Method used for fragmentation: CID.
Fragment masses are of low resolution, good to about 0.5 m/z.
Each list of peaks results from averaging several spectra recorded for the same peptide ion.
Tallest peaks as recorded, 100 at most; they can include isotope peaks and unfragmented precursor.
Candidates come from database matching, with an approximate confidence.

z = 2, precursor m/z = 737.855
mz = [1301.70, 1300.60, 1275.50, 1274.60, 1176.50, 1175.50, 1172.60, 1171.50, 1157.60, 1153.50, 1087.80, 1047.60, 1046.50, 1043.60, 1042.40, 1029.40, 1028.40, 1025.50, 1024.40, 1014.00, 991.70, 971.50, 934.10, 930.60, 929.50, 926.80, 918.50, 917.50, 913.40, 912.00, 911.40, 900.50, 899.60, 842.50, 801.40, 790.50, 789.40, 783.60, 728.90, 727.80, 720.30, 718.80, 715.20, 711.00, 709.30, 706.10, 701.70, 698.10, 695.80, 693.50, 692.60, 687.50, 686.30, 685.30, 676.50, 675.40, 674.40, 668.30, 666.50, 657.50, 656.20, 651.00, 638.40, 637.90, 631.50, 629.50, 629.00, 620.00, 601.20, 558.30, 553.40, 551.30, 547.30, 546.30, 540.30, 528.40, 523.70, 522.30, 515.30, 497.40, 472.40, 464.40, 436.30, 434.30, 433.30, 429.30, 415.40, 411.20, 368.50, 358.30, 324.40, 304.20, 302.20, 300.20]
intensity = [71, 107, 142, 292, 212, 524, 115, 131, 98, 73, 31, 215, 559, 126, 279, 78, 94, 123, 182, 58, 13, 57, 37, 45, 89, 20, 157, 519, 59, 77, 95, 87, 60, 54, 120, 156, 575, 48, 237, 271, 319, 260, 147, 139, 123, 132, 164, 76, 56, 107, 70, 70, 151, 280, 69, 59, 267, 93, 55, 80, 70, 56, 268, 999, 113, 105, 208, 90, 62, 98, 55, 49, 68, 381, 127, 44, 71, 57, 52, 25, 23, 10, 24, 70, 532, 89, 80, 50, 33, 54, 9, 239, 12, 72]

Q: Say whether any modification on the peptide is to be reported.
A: No, there is none to report.

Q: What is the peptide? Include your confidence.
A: TVVEEQDQIEER
Probability correct: 99%
Other candidates: none in contention

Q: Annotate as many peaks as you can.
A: 637.90 = y10^2 | 789.40 = y6 | 1046.50 = y8 | 433.30 = y3 | 1175.50 = y9 | 917.50 = y7 | 546.30 = y4 | 1274.60 = y10 | 1042.40 = b9 | 674.40 = y5 | 304.20 = y2 | 1047.60 = y8 isotope | 1176.50 = y9 isotope | 918.50 = y7 isotope | 790.50 = y6 isotope | 1275.50 = y10 isotope | 1171.50 = b10 | 540.30 = b5-18 | 1043.60 = b9 isotope | 801.40 = b7 | 1172.60 = b10 isotope | 1300.60 = b11 | 558.30 = b5 | 911.40 = b8-18 | 668.30 = b6-18 | 929.50 = b8 | 429.30 = b4 | 1153.50 = b10-18 | 300.20 = b3 | 1301.70 = b11 isotope | 434.30 = y3 isotope | 547.30 = y4 isotope | 675.40 = y5 isotope | 411.20 = b4-18 | 930.60 = b8 isotope | 528.40 = y4-18

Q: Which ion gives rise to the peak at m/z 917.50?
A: The ion y7 gives the peak at m/z 917.50; it corresponds to the last 7 residues (QDQIEER), charge 1+.

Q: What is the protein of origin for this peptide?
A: Oxysterol-binding protein homolog C2F12.05c (SPBC2F12.05c, O14340), residues 492 to 503.

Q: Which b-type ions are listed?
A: b3, b4, b5, b7, b8, b9, b10 and b11.